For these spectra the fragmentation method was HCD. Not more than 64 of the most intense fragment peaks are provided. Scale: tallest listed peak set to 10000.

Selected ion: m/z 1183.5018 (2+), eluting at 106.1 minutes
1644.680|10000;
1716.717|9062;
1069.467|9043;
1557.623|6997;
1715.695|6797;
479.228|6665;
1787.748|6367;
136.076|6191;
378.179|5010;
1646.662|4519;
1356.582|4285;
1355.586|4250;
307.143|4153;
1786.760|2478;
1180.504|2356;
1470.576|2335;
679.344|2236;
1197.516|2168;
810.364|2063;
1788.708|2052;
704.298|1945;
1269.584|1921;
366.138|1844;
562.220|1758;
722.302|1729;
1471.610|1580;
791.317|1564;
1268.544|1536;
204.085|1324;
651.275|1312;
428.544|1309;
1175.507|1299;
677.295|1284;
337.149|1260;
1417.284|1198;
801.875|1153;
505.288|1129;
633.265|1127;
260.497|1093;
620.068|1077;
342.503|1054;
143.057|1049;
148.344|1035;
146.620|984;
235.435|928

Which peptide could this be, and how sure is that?
GGSYSQAASSDSAQGSDMSLTAC[Carbamidomethyl]K
Match probability: 99%
Alternatives: none in contention

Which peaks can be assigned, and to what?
{"Y immonium": 136.076, "y2": 307.143, "y3": 378.179, "y4": 479.228, "b6-H2O": 562.220, "b7-H2O": 633.265, "b7": 651.275, "y6": 679.344, "b8-H2O": 704.298, "b8": 722.302, "b9-H2O": 791.317, "y10": 1069.467, "y11-NH3": 1180.504, "y11": 1197.516, "y12": 1268.544, "y13": 1355.586, "y13+i": 1356.582, "y15": 1557.623, "y16": 1644.680, "y17": 1715.695, "y18": 1786.760}

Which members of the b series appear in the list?
b7 and b8.

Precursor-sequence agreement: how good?
Theory gives m/z 1183.4972; the error is then +3.9 ppm.